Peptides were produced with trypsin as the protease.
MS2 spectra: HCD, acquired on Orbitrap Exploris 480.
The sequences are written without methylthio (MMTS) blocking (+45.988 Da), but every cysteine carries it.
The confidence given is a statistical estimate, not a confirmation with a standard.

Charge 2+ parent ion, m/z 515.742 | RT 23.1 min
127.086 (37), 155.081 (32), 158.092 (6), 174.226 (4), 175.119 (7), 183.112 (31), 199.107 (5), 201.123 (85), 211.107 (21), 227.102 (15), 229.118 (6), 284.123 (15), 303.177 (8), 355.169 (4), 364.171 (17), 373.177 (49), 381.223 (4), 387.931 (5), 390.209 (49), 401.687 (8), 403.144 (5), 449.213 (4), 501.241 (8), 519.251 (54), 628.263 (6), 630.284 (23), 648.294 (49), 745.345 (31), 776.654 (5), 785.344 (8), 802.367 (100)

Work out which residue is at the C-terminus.
R, that is, arginine.

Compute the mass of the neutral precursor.
First m/z − 1.00728, then × 2: 1029.469 Da.

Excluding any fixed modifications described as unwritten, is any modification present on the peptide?
The answer is no.

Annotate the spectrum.
175.119	y1
303.177	y3
390.209	y4
519.251	y5
648.294	y6
745.345	y7
373.177	y7++
802.367	y8
401.687	y8++
229.118	b2
158.092	y1-NH3
501.241	y5-H2O
630.284	y6-H2O
364.171	y7-H2O++
211.107	b2-H2O
201.123	a2
127.086	internal GP-CO
155.081	internal GP
199.107	internal PE-CO
227.102	internal PE
284.123	internal GPE
403.144	internal EESG

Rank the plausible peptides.
EVGPEESGAR (0.99)